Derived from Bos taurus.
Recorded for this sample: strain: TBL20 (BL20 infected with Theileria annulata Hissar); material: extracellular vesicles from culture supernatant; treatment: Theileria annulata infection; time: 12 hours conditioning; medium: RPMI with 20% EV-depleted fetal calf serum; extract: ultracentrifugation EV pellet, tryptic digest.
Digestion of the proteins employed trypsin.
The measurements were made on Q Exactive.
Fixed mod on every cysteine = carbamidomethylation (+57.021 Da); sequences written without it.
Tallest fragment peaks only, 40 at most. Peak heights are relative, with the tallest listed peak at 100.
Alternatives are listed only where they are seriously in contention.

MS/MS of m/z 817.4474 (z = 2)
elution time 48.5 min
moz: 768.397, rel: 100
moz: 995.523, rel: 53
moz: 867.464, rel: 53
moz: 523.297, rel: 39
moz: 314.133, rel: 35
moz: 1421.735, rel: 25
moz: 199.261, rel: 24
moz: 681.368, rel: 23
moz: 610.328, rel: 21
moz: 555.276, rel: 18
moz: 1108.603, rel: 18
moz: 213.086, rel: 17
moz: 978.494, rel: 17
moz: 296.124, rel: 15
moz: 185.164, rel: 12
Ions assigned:
y5 523.297
y6 +S 610.328
y7 +A 681.368
y8 +S 768.397
y9 +V 867.464
y10 +Q 995.523
y11 +L 1108.603
y14 +PDT 1421.735
y10-NH3 978.494
a2 185.164
int PD 213.086
int PDT-H2O 296.124
int PDT 314.133
int PDTLQ 555.276
Putative peptide: VLPDTLQVSASPPGPR (confidence 99%)
Modified residues: none
Elemental formula: C72H120N20O23
Calculated mass: 1632.8835 Da
Precursor mass error: -2.0 ppm
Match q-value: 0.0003
Protein match: Immunoglobulin superfamily member 8 (IGSF8, F1MTR4)
Position in protein: 145-160
Species: Bos taurus
Observed mass: 1632.880 Da
Order not shown by the fragments: V1-L2, P3-T5, P12-R16